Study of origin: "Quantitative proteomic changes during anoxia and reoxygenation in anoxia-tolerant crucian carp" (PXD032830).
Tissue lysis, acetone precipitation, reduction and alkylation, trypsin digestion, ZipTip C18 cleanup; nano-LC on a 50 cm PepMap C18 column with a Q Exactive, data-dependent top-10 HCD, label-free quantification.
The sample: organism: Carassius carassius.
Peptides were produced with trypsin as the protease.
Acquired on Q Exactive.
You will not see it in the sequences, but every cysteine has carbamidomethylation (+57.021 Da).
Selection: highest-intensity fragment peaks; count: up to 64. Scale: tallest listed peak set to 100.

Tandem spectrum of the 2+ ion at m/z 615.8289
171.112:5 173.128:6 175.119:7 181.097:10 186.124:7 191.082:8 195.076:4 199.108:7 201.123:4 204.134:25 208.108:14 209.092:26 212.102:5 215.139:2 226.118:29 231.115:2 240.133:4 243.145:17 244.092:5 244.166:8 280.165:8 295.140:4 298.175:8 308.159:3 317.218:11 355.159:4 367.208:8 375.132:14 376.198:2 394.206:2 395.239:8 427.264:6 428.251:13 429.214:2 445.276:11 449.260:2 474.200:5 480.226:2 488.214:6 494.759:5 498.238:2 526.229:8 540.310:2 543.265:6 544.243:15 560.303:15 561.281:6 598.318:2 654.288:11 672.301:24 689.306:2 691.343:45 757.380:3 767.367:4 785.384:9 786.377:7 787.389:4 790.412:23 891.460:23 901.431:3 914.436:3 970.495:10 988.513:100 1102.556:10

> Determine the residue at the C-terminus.
K (lysine).

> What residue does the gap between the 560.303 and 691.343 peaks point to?
The interval measures 131.040 and matches methionine (M), residue mass 131.040.

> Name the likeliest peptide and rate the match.
KNPTVMDQIGK
Assignment confidence: very high

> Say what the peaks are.
988.513 -> y9, 691.343 -> y6, 226.118 -> b2-NH3, 204.134 -> y2, 672.301 -> int PTVMDQ, 790.412 -> y7, 891.460 -> y8, 243.145 -> b2, 544.243 -> int PTVMD, 560.303 -> y5, 375.132 -> int MDQ, 428.251 -> y4-NH3, 317.218 -> y3, 445.276 -> y4, 1102.556 -> y10, 970.495 -> y9-H2O, 181.097 -> int PT-H2O, 298.175 -> int PTV, 280.165 -> int PTV-H2O, 199.108 -> int PT, 786.377 -> b7, 186.124 -> y2-H2O, 543.265 -> y10-NH3 2+, 488.214 -> int MDQI, 173.128 -> int TV-CO, 427.264 -> y4-H2O, 494.759 -> y9 2+, 212.102 -> int NP, 171.112 -> int IG, 244.092 -> int DQ, 474.200 -> int VMDQ, 201.123 -> int TV, 914.436 -> b8, 429.214 -> int PTVM, 231.115 -> int VM, 540.310 -> b5

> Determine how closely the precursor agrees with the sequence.
That is an error of -0.5 ppm, since the calculated m/z is 615.8292.